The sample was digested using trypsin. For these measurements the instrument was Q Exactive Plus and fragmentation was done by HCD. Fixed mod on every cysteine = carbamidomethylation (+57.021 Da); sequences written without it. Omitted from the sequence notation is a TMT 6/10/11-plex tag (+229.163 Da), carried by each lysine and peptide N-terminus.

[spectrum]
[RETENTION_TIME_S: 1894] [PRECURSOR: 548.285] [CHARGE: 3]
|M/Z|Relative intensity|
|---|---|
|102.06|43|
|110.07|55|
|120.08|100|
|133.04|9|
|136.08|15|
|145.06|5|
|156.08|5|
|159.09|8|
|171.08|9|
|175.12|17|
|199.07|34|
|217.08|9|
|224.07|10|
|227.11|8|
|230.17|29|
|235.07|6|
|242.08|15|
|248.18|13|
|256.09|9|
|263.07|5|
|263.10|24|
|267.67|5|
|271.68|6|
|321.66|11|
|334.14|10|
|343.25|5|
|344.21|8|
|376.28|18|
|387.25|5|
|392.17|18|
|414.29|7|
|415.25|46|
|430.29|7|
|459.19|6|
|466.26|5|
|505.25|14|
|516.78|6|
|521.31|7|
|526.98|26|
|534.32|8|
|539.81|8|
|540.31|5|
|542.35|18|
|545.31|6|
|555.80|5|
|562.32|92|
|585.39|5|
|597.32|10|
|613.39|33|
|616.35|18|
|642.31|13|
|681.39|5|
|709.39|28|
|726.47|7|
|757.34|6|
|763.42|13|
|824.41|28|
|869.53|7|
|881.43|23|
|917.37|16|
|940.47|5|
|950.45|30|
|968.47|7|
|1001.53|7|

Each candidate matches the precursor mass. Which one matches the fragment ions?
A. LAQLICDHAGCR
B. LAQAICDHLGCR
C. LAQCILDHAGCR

LAQAICDHLGCR, labeled B.

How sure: very high, 99%
Peaks accounted for:
110.07 imm H
133.04 imm C(cam)
175.12 y1
230.17 whole tag
321.66 y5^2
343.25 b1
392.17 y3
414.29 b2
459.19 y7^2
505.25 y4
542.35 b3
613.39 b4
642.31 y5
726.47 b5
757.34 y6
917.37 y7
1001.53 b7